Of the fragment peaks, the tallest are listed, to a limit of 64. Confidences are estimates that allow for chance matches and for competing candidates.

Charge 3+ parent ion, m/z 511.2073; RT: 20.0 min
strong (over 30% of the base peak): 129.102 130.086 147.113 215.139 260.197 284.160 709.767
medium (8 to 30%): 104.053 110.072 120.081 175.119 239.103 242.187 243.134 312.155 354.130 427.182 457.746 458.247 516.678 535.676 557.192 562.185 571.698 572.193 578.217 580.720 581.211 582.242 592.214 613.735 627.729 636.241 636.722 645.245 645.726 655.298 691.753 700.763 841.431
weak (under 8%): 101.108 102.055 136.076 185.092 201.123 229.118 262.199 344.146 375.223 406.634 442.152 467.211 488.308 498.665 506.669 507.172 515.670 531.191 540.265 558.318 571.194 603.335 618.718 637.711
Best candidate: IEEVSSGPGC(cam)EAMK plus a calcium ion in place of two protons (+37.947 Da), site not determined (toss-up)
Observed mass: 1530.600 Da
Interpreted peaks: 147.113: y1 | 531.191: y10 2+ | 580.720: y11 2+ | 645.245: y12 2+ | 709.767: y13 2+ | 243.134: b2 | 129.102: y1-H2O | 130.086: y1-NH3 | 636.241: y12-H2O 2+ | 700.763: y13-H2O 2+ | 540.265: b5-H2O | 215.139: a2 | 101.108: Imm-K | 102.055: Imm-E | 104.053: Imm-M

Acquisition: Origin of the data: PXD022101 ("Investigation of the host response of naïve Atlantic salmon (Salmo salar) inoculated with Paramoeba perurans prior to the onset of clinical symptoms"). The sample originates from Salmo salar. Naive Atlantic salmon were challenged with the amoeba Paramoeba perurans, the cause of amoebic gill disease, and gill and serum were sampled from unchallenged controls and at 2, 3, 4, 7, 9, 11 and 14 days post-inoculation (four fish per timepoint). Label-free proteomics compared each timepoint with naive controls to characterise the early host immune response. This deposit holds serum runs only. Protease for the digest: trypsin. MS/MS on Q Exactive, fragmentation by HCD.